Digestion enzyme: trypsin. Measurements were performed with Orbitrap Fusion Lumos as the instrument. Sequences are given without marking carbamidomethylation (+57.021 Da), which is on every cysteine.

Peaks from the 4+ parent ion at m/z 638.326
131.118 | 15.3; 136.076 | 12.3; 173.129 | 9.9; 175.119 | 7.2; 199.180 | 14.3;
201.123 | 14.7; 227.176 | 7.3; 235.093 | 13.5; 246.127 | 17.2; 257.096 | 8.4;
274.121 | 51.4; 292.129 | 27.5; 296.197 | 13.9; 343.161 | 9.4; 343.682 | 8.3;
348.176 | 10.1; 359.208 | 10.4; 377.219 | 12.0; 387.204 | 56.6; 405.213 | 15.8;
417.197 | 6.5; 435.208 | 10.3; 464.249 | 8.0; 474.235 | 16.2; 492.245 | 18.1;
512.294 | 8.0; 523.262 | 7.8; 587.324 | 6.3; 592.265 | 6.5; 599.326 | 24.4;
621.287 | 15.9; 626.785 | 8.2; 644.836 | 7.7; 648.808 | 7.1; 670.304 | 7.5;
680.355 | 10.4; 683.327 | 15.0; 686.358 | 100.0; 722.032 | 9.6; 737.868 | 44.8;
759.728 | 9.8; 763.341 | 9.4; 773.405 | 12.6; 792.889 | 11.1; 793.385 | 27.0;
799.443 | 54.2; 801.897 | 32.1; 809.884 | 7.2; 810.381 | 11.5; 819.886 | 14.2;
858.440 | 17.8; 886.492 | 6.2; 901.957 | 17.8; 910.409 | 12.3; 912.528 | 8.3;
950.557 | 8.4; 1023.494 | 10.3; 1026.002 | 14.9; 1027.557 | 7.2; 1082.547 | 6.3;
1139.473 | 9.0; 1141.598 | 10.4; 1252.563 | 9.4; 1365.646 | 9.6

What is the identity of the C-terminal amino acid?
Arginine (R)

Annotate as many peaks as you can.
175.119,y1
512.294,y4
599.326,y5
686.358,y6
343.682,y6++
799.443,y7
912.528,y8
1027.557,y9
1141.598,y10
1026.002,y17++
1082.547,y18++
722.032,y18+++
759.728,y19+++
274.121,b2
387.204,b3
592.265,b9++
648.808,b10++
819.886,b13++
246.127,a2
359.208,a3
173.129,LS-CO internal
199.180,LI-CO internal
201.123,LS internal
227.176,LI internal
343.161,LND internal

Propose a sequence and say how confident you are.
LCLIEECHQILNDLLSSSHLR (prob. 0.99)

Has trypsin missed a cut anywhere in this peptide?
Missed cleavages: none.

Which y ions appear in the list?
y1, y4, y5, y6, y7, y8, y9, y10, y17, y18 and y19.

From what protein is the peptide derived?
Eukaryotic translation initiation factor 3 subunit C (NIP1, P32497), residues 557 to 577.